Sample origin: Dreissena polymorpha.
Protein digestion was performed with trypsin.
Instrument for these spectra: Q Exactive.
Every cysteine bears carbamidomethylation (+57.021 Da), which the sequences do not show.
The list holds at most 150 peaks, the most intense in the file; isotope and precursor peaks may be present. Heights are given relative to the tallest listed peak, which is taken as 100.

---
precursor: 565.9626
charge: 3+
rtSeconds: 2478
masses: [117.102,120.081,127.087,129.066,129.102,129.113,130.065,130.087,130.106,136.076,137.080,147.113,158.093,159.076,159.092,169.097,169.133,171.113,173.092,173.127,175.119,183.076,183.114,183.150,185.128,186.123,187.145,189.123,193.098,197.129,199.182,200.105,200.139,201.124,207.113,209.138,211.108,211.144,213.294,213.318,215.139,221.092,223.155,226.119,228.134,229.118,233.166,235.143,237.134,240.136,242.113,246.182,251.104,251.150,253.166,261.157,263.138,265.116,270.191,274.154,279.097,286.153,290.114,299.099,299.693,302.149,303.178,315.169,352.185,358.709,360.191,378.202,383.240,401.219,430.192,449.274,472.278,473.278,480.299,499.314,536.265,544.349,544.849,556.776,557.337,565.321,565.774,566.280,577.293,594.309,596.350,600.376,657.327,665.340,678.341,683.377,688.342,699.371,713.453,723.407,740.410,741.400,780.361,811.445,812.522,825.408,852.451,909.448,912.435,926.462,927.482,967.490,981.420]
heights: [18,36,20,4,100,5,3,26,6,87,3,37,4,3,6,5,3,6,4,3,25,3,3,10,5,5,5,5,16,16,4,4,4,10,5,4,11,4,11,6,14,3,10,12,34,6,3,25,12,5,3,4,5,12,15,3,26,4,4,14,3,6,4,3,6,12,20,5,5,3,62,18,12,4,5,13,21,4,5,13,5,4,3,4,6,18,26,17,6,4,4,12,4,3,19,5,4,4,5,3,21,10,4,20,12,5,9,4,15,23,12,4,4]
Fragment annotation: y1 +K = 147.113 | y2 +V = 246.182 | y3 +H = 383.240 | y5 +NV = 596.350 | y6 +S = 683.377 | y7 +G = 740.410 | y8 +A = 811.445 | y9 +D = 926.462 | y14^2+ = 678.341 | b2 +VQ = 228.134 | b7 = 657.327 | y1-18 = 129.102 | y1-17 = 130.087 | y9-17 = 909.448 | b2-17 = 211.108 | a2 = 200.139
Putative peptide: VQLGGSDLDAGSNVHVK, probability 99%
Mods: none; Share of listed intensity explained: 26%; Bonds covered: 11 of 16; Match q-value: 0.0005; Observed mass: 1694.866 Da; Order not fixed by the main ion series: V1-Q2, G4-D7, N13-V14